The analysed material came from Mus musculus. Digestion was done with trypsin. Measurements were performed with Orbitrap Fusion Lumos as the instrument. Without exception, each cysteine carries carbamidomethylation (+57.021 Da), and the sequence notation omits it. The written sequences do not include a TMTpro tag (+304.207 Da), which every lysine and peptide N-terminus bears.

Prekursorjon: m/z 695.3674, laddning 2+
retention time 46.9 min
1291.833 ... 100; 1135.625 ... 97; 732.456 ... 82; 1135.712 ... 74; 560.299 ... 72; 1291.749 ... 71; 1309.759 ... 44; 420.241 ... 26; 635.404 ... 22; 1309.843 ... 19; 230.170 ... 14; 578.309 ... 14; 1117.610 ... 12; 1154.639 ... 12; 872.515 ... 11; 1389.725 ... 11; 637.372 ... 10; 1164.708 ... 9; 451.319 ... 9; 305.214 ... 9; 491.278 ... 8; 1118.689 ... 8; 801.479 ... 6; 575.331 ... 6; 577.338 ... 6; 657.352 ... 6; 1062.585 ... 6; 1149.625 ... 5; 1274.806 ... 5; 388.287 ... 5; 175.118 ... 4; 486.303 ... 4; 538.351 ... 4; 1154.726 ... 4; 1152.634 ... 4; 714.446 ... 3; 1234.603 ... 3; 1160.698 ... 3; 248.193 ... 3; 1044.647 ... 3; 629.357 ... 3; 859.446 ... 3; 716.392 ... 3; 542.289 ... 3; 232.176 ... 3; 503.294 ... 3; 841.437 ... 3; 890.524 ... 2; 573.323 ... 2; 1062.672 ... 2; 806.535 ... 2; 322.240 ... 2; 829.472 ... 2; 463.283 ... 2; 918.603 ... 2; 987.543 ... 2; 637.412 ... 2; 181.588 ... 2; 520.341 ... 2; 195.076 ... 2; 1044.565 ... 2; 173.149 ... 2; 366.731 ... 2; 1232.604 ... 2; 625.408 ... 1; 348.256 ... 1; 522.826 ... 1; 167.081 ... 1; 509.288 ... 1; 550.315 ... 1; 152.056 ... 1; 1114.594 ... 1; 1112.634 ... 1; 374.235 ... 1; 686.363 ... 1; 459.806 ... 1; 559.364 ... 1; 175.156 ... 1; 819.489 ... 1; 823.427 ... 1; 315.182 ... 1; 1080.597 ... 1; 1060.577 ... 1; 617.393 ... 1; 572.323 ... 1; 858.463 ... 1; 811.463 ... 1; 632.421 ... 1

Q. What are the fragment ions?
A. 451.319 -> y1 +K, 538.351 -> y2 +S, 635.404 -> y3 +P, 732.456 -> y4 +P, 366.731 -> y4++, 420.241 -> b1 +D, 491.278 -> b2 +A, 520.341 -> y2-H2O, 617.393 -> y3-H2O, 714.446 -> y4-H2O, 801.479 -> y5-H3PO4, 872.515 -> y6-H3PO4, 560.299 -> b3-H3PO4, 657.352 -> b4-H3PO4, 841.437 -> b6-H3PO4, 463.283 -> a2, 686.363 -> precursor-H2O++, 1389.725 -> precursor, 305.214 -> intact tag

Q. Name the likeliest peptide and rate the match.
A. DAS[Phospho]PPSK (confidence 0.99)

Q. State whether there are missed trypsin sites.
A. No missed sites.

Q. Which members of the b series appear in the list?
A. b1 and b2.

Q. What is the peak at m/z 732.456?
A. The signal at m/z 732.456 is annotated y4: the last 4 residues (PPSK), charge 1+.

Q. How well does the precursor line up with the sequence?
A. The expected m/z is 695.3672, making the error +0.3 ppm.